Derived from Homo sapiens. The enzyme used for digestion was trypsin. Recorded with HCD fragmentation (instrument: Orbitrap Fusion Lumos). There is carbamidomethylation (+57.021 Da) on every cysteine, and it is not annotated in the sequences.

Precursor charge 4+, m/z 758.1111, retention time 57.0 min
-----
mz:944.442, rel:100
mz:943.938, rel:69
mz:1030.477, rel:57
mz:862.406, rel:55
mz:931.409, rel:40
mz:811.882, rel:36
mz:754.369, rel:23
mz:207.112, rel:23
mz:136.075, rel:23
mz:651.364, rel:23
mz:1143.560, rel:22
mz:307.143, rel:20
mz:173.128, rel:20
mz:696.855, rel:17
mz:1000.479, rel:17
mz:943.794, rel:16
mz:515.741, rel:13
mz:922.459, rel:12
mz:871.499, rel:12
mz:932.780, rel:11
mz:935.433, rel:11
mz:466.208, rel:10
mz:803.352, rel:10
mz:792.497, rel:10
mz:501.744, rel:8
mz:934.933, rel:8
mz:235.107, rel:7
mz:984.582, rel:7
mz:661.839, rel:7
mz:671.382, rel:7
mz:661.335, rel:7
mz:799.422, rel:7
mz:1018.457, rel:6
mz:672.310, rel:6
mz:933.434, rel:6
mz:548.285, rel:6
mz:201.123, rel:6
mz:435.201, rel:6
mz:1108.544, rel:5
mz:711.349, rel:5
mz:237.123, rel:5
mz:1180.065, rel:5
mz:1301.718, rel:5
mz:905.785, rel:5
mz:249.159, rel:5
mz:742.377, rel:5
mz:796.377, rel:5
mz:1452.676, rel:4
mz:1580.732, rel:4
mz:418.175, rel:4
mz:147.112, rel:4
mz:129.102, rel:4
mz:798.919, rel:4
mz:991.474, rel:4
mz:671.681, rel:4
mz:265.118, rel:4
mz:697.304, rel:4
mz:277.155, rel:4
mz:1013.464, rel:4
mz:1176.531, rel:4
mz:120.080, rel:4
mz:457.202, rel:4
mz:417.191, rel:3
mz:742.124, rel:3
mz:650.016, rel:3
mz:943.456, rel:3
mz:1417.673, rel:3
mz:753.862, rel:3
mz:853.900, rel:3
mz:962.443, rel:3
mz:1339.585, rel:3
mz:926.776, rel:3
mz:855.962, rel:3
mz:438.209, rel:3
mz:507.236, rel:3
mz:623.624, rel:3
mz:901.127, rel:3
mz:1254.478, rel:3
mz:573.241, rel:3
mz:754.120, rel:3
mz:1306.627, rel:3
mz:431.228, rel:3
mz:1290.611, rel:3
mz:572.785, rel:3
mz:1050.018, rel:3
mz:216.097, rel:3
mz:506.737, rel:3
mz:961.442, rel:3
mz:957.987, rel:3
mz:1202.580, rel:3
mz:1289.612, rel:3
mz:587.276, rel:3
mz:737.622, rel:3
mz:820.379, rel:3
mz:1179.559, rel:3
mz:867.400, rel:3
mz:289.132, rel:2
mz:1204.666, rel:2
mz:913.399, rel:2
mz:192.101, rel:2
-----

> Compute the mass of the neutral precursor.
3028.415 Da, the result of (m/z minus 1.00728) times 4.

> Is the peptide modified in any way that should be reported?
None to report.

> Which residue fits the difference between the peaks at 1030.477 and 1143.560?
Observed difference: 113.083. Matching residue: leucine or isoleucine (L/I). Residue mass: 113.084.

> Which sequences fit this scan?
1. SFGGSHVMQVIYTDDAGRPQTAYLQCK (0.99)

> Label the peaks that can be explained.
y1 at 147.11; y2 at 307.14; y3 at 435.20; y4 at 548.29; y5 at 711.35; y9 at 1108.54; y11²⁺ at 661.34; y12²⁺ at 696.86; y13²⁺ at 754.37; y14²⁺ at 811.88; y15²⁺ at 862.41; y16²⁺ at 943.94; y17²⁺ at 1000.48; y18²⁺ at 1050.02; y20²⁺ at 1179.56; b2 at 235.11; b6 at 573.24; b7 at 672.31; b8 at 803.35; b9 at 931.41; b9²⁺ at 466.21; b10 at 1030.48; b10²⁺ at 515.74; b11 at 1143.56; b12 at 1306.63; b18²⁺ at 961.44; y1-H2O at 129.10; y2-H2O at 289.13; y3-H2O at 417.19; y15-NH3²⁺ at 853.90; y16-H2O²⁺ at 934.93; y16-NH3²⁺ at 935.43; y17-H2O²⁺ at 991.47; b5-H2O at 418.18; b9-H2O at 913.40; b9-H2O²⁺ at 457.20; b10-H2O²⁺ at 506.74; a2 at 207.11; int. YT-CO at 237.12; int. IY-CO at 249.16; int. YT at 265.12; int. IY at 277.16; F immonium at 120.08; Y immonium at 136.08; b10-H2O²⁺+i at 507.24; y11²⁺+i at 661.84; y16²⁺+i at 944.44; y20²⁺+i at 1180.07

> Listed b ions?
b2, b6, b7, b8, b9, b10, b11, b12 and b18.

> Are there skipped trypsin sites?
None present.

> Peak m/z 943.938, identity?
The ion observed at m/z 943.938 is y16²⁺. It represents the last 16 residues (YTDDAGRPQTAYLQCK), charge 2+.